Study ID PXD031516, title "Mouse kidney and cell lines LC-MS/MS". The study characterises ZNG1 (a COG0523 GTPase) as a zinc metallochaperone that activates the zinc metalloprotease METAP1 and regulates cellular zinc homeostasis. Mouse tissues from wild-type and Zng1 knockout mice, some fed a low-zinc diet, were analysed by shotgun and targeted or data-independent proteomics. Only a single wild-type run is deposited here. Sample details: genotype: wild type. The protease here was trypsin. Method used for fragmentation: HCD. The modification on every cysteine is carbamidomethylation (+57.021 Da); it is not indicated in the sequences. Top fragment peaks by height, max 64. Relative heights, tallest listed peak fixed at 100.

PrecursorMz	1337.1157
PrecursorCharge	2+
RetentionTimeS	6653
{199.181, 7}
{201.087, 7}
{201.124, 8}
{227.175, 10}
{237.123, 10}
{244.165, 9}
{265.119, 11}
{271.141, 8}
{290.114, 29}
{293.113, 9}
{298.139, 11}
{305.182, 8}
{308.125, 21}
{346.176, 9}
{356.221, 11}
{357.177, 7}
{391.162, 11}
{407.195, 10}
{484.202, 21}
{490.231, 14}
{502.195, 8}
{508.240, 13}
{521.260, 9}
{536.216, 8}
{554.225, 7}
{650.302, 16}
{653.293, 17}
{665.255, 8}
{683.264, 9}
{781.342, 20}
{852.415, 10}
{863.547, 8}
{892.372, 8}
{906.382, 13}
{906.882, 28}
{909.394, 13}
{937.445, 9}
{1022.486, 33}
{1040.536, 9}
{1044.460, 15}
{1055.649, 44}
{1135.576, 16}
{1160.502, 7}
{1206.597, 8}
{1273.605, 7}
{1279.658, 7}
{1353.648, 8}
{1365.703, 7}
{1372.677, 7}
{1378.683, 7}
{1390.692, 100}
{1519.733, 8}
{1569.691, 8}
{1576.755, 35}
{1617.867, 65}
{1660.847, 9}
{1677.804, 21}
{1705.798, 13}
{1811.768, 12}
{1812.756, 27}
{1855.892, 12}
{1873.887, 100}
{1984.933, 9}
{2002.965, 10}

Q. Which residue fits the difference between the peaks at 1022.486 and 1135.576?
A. gap=113.090; residue=leucine or isoleucine (L/I); residue mass=113.084

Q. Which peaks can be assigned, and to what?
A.
ion	m/z
y3	305.182
y5	521.260
y6	650.302
y7	781.342
y8	909.394
y9	1022.486
y10	1135.576
y11	1206.597
y13	1390.692
y14	1519.733
y15	1576.755
y16	1705.798
y18	1873.887
y18++	937.445
b3	308.125
b4	407.195
b5	508.240
y2-NH3	201.124
y8-NH3	892.372
y13-H2O	1372.677
y18-H2O	1855.892
y19-H2O	1984.933
b3-H2O	290.114
b5-H2O	490.231
b6-H2O	653.293
internal IL-CO	199.181
internal AE	201.087
internal IL	227.175
internal TY-CO	237.123
internal TY	265.119
internal YE	293.113
internal EPA	298.139
internal PAEGE	484.202

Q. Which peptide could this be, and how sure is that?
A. GSYVTYEPAEGEPSAILQMETDSAK (99%)